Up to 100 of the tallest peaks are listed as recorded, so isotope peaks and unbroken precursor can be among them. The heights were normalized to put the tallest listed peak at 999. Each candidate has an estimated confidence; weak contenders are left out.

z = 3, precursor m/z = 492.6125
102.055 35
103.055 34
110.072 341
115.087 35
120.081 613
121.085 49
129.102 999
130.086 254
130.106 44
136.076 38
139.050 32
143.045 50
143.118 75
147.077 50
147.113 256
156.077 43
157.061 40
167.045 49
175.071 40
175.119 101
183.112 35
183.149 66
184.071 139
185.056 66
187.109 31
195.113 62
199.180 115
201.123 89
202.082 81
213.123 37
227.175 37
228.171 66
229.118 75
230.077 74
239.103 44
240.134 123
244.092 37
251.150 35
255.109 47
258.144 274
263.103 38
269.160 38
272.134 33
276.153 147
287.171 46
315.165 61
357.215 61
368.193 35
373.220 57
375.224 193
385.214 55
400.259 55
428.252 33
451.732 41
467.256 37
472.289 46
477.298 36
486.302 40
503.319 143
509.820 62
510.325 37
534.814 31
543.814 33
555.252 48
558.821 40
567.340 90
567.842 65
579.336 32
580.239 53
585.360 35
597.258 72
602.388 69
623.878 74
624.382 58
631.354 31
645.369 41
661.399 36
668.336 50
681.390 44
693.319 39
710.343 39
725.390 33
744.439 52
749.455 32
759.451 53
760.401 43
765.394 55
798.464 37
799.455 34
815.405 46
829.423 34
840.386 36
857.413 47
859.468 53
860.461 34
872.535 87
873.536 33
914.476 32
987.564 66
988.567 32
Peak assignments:
129.10,y1-H2O
120.08,imm. F
258.14,y2-H2O
147.11,y1
130.09,y1-NH3
375.22,y3
276.15,y2
503.32,y4
567.34,y9 2+
202.08,a2
230.08,b2
623.88,y10 2+
597.26,b5-NH3
602.39,y5
567.84,y9 2+ iso1
509.82,y8 2+
357.22,y3-H2O
315.17,a3
624.38,y10 2+ iso1
121.09,imm. F iso1
857.41,b7-NH3
681.39,y11 2+
130.11,y1-H2O iso1
558.82,y9-NH3 2+
710.34,b6-NH3
510.33,y8 2+ iso1
102.06,imm. E
585.36,y5-NH3
749.46,y6
Call: NDLDRLFVKVEK
Est. probability: 0.99
PTMs: none
Molecular formula: C66H110N18O20
Calculated monoisotopic mass: 1474.8144 Da
Error: +0.9 ppm
Intensity explained: 52%
Neutral mass: 1474.816 Da

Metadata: Sample from Homo sapiens. Sample details: material: fibroblast cells; treatment: interleukin 1-beta; extract: nuclear protein fraction; method: data-dependent LC-MS/MS, Q Exactive, label-free. Proteolytic enzyme: trypsin. Fragmentation by HCD.